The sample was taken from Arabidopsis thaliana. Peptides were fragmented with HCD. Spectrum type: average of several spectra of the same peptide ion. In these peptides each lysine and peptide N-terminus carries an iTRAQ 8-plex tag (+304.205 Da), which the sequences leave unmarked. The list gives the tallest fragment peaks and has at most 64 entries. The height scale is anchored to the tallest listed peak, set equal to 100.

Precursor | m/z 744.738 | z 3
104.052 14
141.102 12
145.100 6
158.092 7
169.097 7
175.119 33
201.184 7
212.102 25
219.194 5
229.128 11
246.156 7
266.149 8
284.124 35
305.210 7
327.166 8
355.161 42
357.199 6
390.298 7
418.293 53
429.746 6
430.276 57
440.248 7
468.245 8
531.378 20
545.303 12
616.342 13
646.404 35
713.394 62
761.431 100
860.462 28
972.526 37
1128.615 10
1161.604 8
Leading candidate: LLDDPNVGMLFPADAIAR - about even, 50%; or LLDDPNVGMIFPADAIAR - about even, 50%
Fragment ions for the first candidate: 761.431: b4; 713.394: y7; 430.276: y4; 418.293: b1; 355.161: int. PADA; 972.526: b6; 646.404: b3; 284.124: int. PAD; 175.119: y1; 860.462: y8; 212.102: int. PN; 531.378: b2; 104.052: imm M; 616.342: y6; 141.102: int. PA-CO; 545.303: y5; 229.128: y2-NH3; 1128.615: b8; 1161.604: y11; 468.245: int. PADAI; 169.097: int. PA; 246.156: y2; 305.210: tag ion; 390.298: a1; 158.092: y1-NH3; 357.199: y7 2+